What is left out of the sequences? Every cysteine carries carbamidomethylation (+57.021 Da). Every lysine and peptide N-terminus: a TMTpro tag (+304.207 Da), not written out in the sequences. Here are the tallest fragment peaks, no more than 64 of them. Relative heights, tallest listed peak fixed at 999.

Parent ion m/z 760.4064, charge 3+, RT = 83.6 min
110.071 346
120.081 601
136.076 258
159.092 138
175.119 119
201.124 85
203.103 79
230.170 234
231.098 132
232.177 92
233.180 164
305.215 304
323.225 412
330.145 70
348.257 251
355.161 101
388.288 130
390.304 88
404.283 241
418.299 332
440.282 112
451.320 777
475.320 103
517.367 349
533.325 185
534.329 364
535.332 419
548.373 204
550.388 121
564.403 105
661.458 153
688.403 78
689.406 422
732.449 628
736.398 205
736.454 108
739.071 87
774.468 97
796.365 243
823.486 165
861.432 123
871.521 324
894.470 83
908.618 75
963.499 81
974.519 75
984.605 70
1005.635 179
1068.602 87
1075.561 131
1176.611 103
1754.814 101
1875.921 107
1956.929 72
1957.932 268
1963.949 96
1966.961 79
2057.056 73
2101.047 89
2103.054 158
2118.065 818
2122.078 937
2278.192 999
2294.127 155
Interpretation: unassigned
Precursor neutral mass: 2278.197 Da

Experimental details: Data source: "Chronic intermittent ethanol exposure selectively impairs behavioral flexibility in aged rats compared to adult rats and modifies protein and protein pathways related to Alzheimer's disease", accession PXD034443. Source organism: Rattus norvegicus. Sample conditions: material: hippocampus; time: aged (70 weeks old at start); tmt mix: ethanol gavage and water gavage rats; fraction: 6. Protease: trypsin. These spectra were measured on Q Exactive HF.